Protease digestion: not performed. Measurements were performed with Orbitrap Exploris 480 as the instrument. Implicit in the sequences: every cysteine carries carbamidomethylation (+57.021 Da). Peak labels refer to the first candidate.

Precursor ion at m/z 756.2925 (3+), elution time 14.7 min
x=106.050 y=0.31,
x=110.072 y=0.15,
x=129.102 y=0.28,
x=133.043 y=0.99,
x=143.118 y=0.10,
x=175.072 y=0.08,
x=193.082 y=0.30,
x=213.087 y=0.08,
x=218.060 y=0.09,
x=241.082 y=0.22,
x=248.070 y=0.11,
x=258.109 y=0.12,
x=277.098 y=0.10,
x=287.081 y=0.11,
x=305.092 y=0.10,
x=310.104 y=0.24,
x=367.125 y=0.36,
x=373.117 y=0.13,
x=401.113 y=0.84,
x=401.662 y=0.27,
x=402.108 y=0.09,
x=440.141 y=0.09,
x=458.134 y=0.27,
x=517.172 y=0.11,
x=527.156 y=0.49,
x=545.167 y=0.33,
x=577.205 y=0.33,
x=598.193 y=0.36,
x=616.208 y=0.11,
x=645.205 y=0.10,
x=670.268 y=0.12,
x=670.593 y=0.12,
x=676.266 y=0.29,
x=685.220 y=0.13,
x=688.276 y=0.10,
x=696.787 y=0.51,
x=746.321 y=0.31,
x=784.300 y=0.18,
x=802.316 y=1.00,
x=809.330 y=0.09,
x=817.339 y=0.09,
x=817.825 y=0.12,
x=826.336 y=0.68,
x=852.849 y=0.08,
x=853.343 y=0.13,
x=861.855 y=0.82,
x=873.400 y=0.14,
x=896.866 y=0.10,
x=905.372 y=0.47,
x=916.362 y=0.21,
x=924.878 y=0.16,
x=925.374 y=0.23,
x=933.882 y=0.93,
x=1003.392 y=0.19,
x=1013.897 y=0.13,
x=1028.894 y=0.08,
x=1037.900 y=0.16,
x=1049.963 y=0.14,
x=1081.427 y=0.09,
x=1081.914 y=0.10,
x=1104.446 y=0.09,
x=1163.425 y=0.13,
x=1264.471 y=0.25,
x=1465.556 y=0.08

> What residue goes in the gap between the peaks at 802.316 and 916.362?
For a gap of 114.046, the match is asparagine (N), with residue mass 114.043.

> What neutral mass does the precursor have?
2265.856 Da, found by subtracting 1.00728 from the m/z and multiplying the difference by 3.

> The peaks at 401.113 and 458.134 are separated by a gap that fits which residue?
The residue matching the gap of 57.021 is glycine (G), residue mass 57.021.

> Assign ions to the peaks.
y1 at 106.050, y2 at 193.082, y4 at 440.141, y5 at 577.205, y7 at 802.316, y7++ at 401.662, y8 at 916.362, y10 at 1163.425, y12++ at 696.787, y13++ at 746.321, y14++ at 826.336, y15++ at 861.855, y16++ at 905.372, y17++ at 933.882, y18++ at 1013.897, y18+++ at 676.266, b2 at 241.082, b3 at 401.113, b4 at 458.134, b5 at 545.167, b6 at 616.208, b9 at 1003.392, b10 at 1104.446, b11 at 1264.471, b13 at 1465.556, b18++ at 1037.900, y2-H2O at 175.072, y7-H2O at 784.300, y12-NH3++ at 688.276, y14-NH3++ at 817.825, y15-H2O++ at 852.849, y15-NH3++ at 853.343, y16-NH3++ at 896.866, y17-H2O++ at 924.878, y17-NH3++ at 925.374, b5-H2O at 527.156, b6-H2O at 598.193, b18-H2O++ at 1028.894, a2 at 213.087, a3 at 373.117, a5 at 517.172, int. CG at 218.060, int. CS at 248.070, int. CGS-H2O at 287.081, int. CGS at 305.092, H immonium at 110.072, C(cam) immonium at 133.043

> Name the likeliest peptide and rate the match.
1. (pyro)-QECGSACVKTCSNPQHSCSS [very strong]